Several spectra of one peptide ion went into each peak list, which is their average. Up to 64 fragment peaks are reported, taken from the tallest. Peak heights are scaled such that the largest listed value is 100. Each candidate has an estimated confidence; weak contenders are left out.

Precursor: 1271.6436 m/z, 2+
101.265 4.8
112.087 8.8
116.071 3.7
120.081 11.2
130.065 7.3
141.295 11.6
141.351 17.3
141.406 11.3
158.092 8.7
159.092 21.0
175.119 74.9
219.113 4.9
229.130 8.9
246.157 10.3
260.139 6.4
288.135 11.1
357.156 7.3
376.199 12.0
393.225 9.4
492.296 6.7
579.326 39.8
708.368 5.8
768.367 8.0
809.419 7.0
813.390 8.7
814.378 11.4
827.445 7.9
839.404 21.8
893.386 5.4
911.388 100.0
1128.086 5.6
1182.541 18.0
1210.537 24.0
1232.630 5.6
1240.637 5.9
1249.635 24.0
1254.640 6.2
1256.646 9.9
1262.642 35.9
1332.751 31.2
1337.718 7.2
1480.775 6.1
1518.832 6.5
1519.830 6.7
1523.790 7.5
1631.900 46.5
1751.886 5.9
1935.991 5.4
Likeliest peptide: WTSQSALDLGEPLSLITESVFAR, carrying a sodium ion in place of a proton (+21.982 Da) at an undetermined site
Conf.: 0.99
From protein: 6-phosphogluconate dehydrogenase, decarboxylating (gnd, P00350) | Residues: 265-287
Annotation: 112.09 [imm R-NH3]; 120.08 [imm F]; 158.09 [y1-NH3]; 159.09 [imm W]; 175.12 [y1]; 219.11 [internal FA]; 229.13 [y2-NH3]; 246.16 [y2]; 260.14 [a2]; 288.14 [b2]; 357.16 [b3-H2O]; 376.20 [y3-NH3]; 393.23 [y3]; 492.30 [y4]; 579.33 [y5]; 708.37 [y6]; 809.42 [y7]; 893.39 [b8-H2O]; 911.39 [b8]; 1128.09 [y21²⁺]; 1182.54 [a11]; 1210.54 [b11]; 1262.64 [p-H2O²⁺]; 1332.75 [y12]; 1518.83 [y14]; 1519.83 [y14 iso1]; 1631.90 [y15]; 1751.89 [y16-NH3]; 1935.99 [y18-NH3]

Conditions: The sample comes from Escherichia coli. Fragmentation technique: HCD.